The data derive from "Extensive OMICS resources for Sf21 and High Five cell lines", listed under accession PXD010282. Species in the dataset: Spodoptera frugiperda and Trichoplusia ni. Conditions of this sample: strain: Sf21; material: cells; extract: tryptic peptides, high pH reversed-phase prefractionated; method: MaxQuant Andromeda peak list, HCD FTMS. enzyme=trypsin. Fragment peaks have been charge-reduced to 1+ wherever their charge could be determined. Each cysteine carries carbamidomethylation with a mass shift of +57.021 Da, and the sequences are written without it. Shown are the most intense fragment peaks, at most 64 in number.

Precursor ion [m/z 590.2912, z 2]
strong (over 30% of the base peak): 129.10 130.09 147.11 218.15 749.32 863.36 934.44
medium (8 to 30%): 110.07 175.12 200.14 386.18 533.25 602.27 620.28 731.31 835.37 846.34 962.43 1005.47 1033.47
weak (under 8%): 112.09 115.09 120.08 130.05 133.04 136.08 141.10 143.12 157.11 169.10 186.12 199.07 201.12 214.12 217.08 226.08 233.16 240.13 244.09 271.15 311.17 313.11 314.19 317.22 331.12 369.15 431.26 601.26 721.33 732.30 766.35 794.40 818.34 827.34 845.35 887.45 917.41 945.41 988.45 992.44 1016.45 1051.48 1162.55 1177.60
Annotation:
- y1 +K, 147.11
- y2 +A, 218.15
- y3 +V, 317.22
- y4 +N, 431.26
- y7 +FSE, 794.40
- b2 +RN, 271.15
- b3 +D, 386.18
- b4 +F, 533.25
- b5 +S, 620.28
- b6 +E, 749.32
- b7 +N, 863.36
- b8 +V, 962.43
- b9 +A, 1033.47
- y1-H2O, 129.10
- y1-NH3, 130.09
- y2-H2O, 200.14
- y2-NH3, 201.12
- b3-NH3, 369.15
- b5-H2O, 602.27
- b6-H2O, 731.31
- b6-NH3, 732.30
- b7-H2O, 845.35
- b7-NH3, 846.34
- b8-NH3, 945.41
- b9-NH3, 1016.45
- a6, 721.33
- a7, 835.37
- a8, 934.44
- a9, 1005.47
- internal NV-CO, 186.12
- internal SE-H2O, 199.07
- internal NV, 214.12
- internal SE, 217.08
- internal EN-H2O, 226.08
- internal EN, 244.09
- internal SEN-H2O, 313.11
- internal SEN, 331.12
- immonium R-NH3, 112.09
- immonium F, 120.08
Top candidate: RNDFSENVAK (99%)
Molecular formula: C49H78N16O18
Intensity explained: 85%
Observed mass: 1178.568 Da
Stretches of unproven order: R1-N2